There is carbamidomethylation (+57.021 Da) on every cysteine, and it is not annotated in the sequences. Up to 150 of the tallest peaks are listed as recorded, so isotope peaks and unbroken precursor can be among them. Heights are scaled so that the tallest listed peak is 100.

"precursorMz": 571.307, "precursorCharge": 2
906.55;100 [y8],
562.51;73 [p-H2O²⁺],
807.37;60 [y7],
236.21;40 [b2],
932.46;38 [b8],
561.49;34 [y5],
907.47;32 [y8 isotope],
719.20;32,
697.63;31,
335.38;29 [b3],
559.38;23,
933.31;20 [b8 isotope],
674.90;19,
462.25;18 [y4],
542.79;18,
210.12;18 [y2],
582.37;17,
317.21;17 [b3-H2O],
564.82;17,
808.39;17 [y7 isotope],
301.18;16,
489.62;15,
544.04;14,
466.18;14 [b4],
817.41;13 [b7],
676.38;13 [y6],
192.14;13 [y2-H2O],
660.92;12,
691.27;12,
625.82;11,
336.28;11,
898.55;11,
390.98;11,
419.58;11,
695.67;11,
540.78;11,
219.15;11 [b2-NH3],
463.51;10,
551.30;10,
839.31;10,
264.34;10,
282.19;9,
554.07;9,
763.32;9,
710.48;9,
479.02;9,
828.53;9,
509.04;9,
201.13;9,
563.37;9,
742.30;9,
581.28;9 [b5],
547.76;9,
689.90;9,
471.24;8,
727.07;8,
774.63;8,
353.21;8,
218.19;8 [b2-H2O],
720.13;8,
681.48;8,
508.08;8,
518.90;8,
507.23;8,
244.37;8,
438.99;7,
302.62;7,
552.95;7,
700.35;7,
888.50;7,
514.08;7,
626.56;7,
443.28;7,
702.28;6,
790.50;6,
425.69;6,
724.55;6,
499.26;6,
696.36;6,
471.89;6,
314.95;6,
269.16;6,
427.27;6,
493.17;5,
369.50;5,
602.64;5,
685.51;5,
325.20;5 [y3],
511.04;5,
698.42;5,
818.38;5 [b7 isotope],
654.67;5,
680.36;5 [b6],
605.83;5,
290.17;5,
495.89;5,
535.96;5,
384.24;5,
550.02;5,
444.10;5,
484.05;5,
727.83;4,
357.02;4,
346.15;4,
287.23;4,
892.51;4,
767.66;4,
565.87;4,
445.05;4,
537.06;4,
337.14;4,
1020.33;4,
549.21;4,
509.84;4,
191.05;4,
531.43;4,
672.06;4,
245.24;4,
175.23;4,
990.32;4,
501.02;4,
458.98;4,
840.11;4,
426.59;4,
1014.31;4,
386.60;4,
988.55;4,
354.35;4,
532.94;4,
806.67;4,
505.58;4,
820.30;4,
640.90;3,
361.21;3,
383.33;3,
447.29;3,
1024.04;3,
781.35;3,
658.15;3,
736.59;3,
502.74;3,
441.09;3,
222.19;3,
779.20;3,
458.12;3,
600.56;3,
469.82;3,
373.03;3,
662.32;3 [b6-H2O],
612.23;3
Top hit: TK(+6)VMDVHDGK(+6)
Estimated probability: 99%
Competing matches: none
Mods: a heavy SILAC label on K2 and a heavy SILAC label on K10; Matched intensity: 40%; Backbone bonds with an ion: 7 of 9; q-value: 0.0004

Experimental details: The sample originates from Mus musculus. Experimental condition: treatment: pulsed SILAC heavy lysine diet. Digestion protease: trypsin. MS/MS fragmentation: CID. Fragments were measured at unit resolution, so match them within 0.5 m/z.